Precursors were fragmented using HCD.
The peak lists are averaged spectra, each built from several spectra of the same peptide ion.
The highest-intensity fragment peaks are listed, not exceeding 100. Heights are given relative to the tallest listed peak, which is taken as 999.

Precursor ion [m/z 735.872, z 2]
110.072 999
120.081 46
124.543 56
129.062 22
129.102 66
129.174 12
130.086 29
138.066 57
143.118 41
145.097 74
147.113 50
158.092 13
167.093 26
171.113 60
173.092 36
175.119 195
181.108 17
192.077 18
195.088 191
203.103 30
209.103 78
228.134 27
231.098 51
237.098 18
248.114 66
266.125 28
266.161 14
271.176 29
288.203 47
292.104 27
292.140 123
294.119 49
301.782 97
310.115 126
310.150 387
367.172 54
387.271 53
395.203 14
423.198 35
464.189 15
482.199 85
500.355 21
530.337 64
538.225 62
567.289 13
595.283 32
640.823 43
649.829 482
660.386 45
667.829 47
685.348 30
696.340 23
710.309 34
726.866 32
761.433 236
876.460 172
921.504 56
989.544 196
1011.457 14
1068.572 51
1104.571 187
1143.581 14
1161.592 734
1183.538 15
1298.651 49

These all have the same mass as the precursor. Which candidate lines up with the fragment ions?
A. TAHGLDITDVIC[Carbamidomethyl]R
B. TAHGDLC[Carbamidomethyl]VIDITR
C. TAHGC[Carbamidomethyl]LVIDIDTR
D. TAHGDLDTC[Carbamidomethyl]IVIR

Option D, TAHGDLDTC[Carbamidomethyl]IVIR.

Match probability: 99%
Assignments: 110.072 imm. H | 1161.592 y10+ | 649.829 y11++ | 310.150 b3+ | 761.433 y6+ | 989.544 y8+ | 175.119 y1+ | 195.088 int. HG | 1104.571 y9+ | 876.460 y7+ | 310.115 int. HGD | 292.140 b3-H2O+ | 482.199 b5+ | 209.103 int. AH | 145.097 a2+ | 367.172 b4+ | 387.271 y3+ | 1298.651 y11+ | 288.203 y2+ | 660.386 y5+ | 640.823 y11-H2O++ | 173.092 b2+ | 423.198 int. HGDL | 710.309 b7+ | 726.866 prec-H2O++ | 595.283 b6+ | 685.348 y12++ | 271.176 y2-NH3+ | 266.125 int. AHG | 167.093 int. HG-CO | 500.355 y4+ | 181.108 int. AH-CO | 1183.538 b11+ | 464.189 b5-H2O+ | 1143.581 y10-H2O+ | 567.289 a6+ | 158.092 y1-NH3+